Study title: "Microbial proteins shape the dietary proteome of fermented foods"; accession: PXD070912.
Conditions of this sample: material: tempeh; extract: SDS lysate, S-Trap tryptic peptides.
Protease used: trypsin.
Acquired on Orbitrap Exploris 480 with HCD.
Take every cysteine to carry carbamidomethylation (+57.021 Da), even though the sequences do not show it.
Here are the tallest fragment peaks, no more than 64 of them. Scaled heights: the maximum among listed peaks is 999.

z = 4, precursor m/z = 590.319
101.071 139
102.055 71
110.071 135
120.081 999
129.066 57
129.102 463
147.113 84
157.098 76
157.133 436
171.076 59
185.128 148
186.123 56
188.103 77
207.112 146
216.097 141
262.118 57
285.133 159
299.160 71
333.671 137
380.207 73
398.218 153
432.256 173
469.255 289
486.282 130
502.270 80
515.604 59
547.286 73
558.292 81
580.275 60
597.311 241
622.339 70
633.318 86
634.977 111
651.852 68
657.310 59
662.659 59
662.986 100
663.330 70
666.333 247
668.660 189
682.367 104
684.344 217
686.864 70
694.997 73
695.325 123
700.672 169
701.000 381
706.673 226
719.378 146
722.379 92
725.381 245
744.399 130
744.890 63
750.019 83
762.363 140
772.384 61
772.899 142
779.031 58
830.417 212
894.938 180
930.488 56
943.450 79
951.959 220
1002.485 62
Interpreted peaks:
- Imm-E, 102.055
- y1-H2O+, 129.102
- y1+, 147.113
- a2+, 157.133
- b2+, 185.128
- y10++, 502.270
- y7+, 633.318
- y13++, 651.852
- y21+++, 682.367
- y22+++, 725.381
- y15++, 744.399
- y8+, 762.363
- b8+, 772.384
- y19++, 930.488
Putative peptide: AIEGKDSAVGKLGELKESAADAAK
Certainty: 0.90
Molecular formula: C100H172N28O37
Intensity explained: 23%
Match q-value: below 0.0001
Observed mass: 2357.247 Da
Probable second peptide in the scan: HFLAQSFNTNEDTAEKLRSPDDERK (5+), giving b2+ 285.133, b3+ 398.218, y3+ 432.256, b4+ 469.255, y4+ 547.286, b5+ 597.311, b6+ 684.344